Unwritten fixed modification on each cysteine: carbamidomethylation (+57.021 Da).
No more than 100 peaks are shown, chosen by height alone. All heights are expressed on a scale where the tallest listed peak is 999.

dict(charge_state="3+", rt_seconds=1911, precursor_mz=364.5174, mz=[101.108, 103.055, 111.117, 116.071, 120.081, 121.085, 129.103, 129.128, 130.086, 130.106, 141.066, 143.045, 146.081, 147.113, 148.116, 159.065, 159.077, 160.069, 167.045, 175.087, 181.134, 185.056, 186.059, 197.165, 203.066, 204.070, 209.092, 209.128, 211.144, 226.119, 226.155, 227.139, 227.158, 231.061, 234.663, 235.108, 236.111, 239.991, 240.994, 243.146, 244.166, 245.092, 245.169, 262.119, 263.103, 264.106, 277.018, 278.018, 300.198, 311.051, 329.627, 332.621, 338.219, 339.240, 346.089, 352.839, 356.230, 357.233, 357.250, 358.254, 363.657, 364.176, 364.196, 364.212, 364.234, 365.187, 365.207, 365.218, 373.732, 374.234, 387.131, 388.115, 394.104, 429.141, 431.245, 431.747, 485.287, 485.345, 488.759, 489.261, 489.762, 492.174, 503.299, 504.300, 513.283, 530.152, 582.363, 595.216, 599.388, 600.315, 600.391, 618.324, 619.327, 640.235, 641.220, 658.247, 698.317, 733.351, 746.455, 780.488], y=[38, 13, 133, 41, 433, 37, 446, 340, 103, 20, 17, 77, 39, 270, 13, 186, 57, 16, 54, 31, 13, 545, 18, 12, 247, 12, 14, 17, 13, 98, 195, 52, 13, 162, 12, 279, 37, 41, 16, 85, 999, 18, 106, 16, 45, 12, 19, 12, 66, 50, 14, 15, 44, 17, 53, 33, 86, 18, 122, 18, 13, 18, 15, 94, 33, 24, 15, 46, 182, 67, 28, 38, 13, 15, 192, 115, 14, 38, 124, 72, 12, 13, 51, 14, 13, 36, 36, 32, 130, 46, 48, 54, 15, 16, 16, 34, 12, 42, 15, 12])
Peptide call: DDDFNKLPK
Chance of being right: 99%
PTMs: none
Protein: Eukaryotic translation initiation factor 5B (EIF5B, O60841)
Taxon: Homo sapiens
Measured neutral mass: 1090.530 Da
Interpreted peaks: 101.108: imm K, 120.081: imm F, 121.085: imm F iso1, 129.103: y1-H2O, 130.086: y1-NH3, 130.106: y1-H2O iso1, 147.113: y1, 148.116: y1 iso1, 203.066: a2, 204.070: a2 iso1, 211.144: int LP, 226.155: y2-H2O, 227.139: y2-NH3, 227.158: y2-H2O iso1, 231.061: b2, 234.663: y4-NH3++, 235.108: int DF-CO, 236.111: int DF-CO iso1, 243.146: int NK, 244.166: y2, 245.169: y2 iso1, 262.119: int FN, 263.103: int DF, 264.106: int DF iso1, 300.198: y5++, 339.240: y3-H2O, 346.089: b3, 356.230: int NKL, 357.233: int NKL iso1, 357.250: y3, 358.254: y3 iso1, 373.732: y6++, 374.234: y6++ iso1, 431.245: y7++, 431.747: y7++ iso1, 485.345: y4, 488.759: y8++, 489.261: y8++ iso1, 489.762: y8++ iso2, 492.174: int DDFN, 503.299: int FNKL, 504.300: int FNKL iso1, 582.363: y5-NH3, 599.388: y5, 600.391: y5 iso1, 746.455: y6

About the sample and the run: Species of origin: Homo sapiens. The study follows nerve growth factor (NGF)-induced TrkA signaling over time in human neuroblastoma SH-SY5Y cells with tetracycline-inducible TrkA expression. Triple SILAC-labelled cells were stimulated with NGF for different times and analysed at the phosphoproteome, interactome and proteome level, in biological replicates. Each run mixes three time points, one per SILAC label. Sample details: strain: SH-SY5Y; material: cells; genotype: tetracycline-inducible TrkA expression, induced; treatment: NGF with and without cycloheximide, unstimulated control (SILAC mix); method: Q Exactive, triple SILAC labelling; extract: phosphopeptides, SCX fractionation and TiO2 enrichment; silac time points: 0 min, 120 min, 120 min with cycloheximide; fraction: SCX S02_S12. Fragmentation was done with HCD.